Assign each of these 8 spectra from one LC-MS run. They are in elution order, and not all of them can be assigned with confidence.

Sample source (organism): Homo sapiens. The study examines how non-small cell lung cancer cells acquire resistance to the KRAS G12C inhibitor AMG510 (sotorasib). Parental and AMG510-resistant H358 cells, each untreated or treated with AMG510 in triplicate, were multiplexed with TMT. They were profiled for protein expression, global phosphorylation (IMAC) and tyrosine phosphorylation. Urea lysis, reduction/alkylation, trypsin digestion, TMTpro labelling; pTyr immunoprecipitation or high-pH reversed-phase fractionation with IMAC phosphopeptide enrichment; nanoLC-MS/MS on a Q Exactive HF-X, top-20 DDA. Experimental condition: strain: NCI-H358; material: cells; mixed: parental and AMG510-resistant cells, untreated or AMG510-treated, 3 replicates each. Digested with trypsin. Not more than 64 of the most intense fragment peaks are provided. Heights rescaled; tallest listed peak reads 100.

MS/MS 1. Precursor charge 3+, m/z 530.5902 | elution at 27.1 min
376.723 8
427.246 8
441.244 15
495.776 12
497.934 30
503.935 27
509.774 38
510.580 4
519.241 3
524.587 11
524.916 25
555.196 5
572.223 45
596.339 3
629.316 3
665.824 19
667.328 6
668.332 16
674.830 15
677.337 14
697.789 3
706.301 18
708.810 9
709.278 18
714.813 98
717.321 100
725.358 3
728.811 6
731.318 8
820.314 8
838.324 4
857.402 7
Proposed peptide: (+304.21)-GAYREHPY(+79.97)GR (0.90)
Mass error: +1.0 ppm
Protein's organism: Homo sapiens
Neutral mass: 1588.749 Da
Fragment ions: 376.723 is b4^2, 441.244 is b5^2, 497.934 is precursor-98^3, 509.774 is b6^2, 524.587 is precursor-18^3, 524.916 is precursor-17^3, 555.196 is y4-17, 572.223 is y4, 596.339 is b3, 709.278 is y5, 820.314 is y6-18, 838.324 is y6

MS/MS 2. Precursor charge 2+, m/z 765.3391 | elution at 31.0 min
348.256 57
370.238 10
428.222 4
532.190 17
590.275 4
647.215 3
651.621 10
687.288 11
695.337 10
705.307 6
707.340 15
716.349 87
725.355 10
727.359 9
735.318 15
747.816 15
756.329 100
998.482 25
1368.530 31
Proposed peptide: (+304.21)-GYSDRDGY(+79.97)GR (0.90)
Mass error: +0.3 ppm
Protein's organism: Homo sapiens
Neutral mass: 1528.664 Da
Fragment ions: 532.190 is y4, 647.215 is y5, 716.349 is precursor-98^2, 727.359 is b4, 756.329 is precursor-18^2, 998.482 is b6

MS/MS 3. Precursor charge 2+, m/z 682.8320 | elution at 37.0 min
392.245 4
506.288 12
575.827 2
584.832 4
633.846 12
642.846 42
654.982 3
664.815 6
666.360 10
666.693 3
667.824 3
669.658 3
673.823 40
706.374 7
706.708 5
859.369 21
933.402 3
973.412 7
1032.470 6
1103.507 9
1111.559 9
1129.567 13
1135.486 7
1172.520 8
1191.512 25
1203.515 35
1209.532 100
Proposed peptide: (+304.21)-SNPY(+79.97)SVASR (0.99)
Mass error: +2.7 ppm
Protein's organism: Homo sapiens
Neutral mass: 1363.649 Da
Fragment ions: 392.245 is b1, 506.288 is b2, 633.846 is precursor-98^2, 673.823 is precursor-18^2, 859.369 is y7, 933.402 is b5, 973.412 is y8, 1032.470 is b6, 1103.507 is b7, 1172.520 is b8-18

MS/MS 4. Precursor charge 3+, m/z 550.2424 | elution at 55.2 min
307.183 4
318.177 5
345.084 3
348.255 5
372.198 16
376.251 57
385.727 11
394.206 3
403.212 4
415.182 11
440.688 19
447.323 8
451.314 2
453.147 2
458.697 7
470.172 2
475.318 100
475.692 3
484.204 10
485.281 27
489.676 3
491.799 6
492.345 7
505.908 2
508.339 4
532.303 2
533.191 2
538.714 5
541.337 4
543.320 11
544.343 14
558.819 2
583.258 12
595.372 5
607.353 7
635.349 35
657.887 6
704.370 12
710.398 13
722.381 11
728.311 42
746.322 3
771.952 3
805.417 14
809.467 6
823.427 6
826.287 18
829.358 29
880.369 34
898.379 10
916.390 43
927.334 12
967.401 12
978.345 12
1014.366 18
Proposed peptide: (+304.21)-AVC(+57.02)STY(+79.97)LQS(+79.97)R (0.98)
Mass error: +0.0 ppm
Neutral mass: 1647.705 Da
Fragment ions: 345.084 is internal-TY(+79.97), 348.255 is a1, 372.198 is y3-98, 376.251 is b1, 415.182 is y6-98^2, 447.323 is a2, 453.147 is y3-17, 458.697 is y7-98^2, 470.172 is y3, 475.318 is b2, 485.281 is y4-98, 538.714 is y8-98^2, 583.258 is y4, 607.353 is a3, 635.349 is b3, 704.370 is b4-18, 722.381 is b4, 728.311 is y5-98, 805.417 is b5-18, 823.427 is b5, 826.287 is y5, 829.358 is y6-98, 916.390 is y7-98, 927.334 is y6, 1014.366 is y7

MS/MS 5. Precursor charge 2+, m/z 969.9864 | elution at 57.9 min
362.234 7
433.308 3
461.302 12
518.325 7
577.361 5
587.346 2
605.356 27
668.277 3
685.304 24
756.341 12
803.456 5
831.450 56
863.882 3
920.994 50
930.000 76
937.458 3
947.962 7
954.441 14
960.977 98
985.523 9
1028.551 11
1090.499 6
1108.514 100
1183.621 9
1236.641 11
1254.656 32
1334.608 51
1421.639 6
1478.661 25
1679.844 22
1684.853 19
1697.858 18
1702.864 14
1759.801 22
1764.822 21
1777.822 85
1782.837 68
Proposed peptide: (+304.21)-GVGSPEPGPTAPY(+79.97)LGR (0.99)
Mass error: +0.5 ppm
Protein's organism: Homo sapiens
Neutral mass: 1937.958 Da
Fragment ions: 362.234 is b1, 433.308 is a2, 461.302 is b2, 518.325 is b3, 577.361 is a4, 587.346 is b4-18, 605.356 is b4, 668.277 is y5-17, 685.304 is y5, 756.341 is y6, 803.456 is a6, 831.450 is b6, 920.994 is precursor-98^2, 954.441 is y8, 960.977 is precursor-18^2, 985.523 is b8, 1090.499 is y10-18, 1108.514 is y10, 1183.621 is b10, 1236.641 is b11-18, 1254.656 is b11, 1334.608 is y12, 1421.639 is y13, 1478.661 is y14

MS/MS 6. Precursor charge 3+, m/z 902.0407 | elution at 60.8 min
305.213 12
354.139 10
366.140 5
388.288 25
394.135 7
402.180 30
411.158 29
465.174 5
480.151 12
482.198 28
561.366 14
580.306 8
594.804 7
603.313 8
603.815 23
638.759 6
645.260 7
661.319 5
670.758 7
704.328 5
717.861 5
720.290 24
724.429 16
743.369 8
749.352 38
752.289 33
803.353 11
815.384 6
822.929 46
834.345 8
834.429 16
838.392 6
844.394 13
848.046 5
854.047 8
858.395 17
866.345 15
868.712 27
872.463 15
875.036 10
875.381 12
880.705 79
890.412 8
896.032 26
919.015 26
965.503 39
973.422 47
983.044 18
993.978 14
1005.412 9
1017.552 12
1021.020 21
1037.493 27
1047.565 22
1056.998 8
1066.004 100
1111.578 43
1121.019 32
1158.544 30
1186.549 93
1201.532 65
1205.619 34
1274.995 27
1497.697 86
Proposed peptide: (+304.21)-SMGYDDLDYGM(+15.99)MSDY(+79.97)GTARR (0.45) or (+304.21)-SMGYDDLDYGMM(+15.99)SDY(+79.97)GTARR (0.45)
Same sequence; the site is what is uncertain.
Protein's organism: Homo sapiens
Neutral mass: 2703.100 Da
Fragment ions (top candidate): 305.213 is intact tag, 402.180 is y6^2, 580.306 is b3, 638.759 is y11-64^2, 670.758 is y11^2, 720.290 is y12-64^2, 743.369 is b4, 752.289 is y12^2, 803.353 is y6, 834.345 is y14-64^2, 858.395 is b5, 866.345 is y14^2, 880.705 is precursor-64^3, 896.032 is precursor-18^3, 973.422 is b6, 1005.412 is y8, 1201.532 is b8

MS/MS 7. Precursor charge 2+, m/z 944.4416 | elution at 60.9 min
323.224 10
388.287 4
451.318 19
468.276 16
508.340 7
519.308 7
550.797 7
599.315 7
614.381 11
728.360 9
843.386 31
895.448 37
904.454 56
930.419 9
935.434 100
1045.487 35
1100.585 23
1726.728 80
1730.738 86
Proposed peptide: (+304.21)-YMEDSTY(+79.97)YK(+304.21) (0.90) or (+304.21)-YMEDST(+79.97)YYK(+304.21) (0.05)
Same sequence; the site is what is uncertain.
Mass error: +1.5 ppm
Protein's organism: Homo sapiens
Neutral mass: 1886.869 Da
Fragment ions (top candidate): 451.318 is y1, 468.276 is b1, 599.315 is b2, 614.381 is y2, 728.360 is b3, 843.386 is b4, 895.448 is precursor-98^2, 930.419 is b5, 935.434 is precursor-18^2, 1045.487 is y5

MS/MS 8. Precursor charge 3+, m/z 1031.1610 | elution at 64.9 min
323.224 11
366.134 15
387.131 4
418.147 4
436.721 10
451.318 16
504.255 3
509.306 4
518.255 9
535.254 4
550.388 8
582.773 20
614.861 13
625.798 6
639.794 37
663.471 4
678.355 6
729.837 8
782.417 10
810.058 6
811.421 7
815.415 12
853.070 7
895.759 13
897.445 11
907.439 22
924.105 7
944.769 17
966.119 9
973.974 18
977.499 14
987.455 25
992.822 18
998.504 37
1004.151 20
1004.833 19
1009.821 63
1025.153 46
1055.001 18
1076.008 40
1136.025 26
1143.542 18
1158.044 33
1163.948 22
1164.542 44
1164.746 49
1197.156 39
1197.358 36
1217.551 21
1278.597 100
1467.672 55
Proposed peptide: (+304.21)-MQNHGYENPTY(+79.97)K(+304.21)YLEQM(+15.99)QI (0.45) or (+304.21)-MQNHGYENPTYK(+304.21)Y(+79.97)LEQM(+15.99)QI (0.40) or none of these (0.15)
Same sequence; the site is what is uncertain.
Protein's organism: Homo sapiens
Neutral mass: 3090.461 Da
Fragment ions (top candidate): 436.721 is b5^2, 518.255 is b6^2, 535.254 is y4, 582.773 is b7^2, 639.794 is b8^2, 678.355 is b3, 729.837 is b10-18^2, 815.415 is b4, 907.439 is y11^2, 998.504 is precursor-98^3, 1009.821 is precursor-64^3, 1025.153 is precursor-18^3, 1158.044 is b13^2, 1164.542 is b7, 1278.597 is b8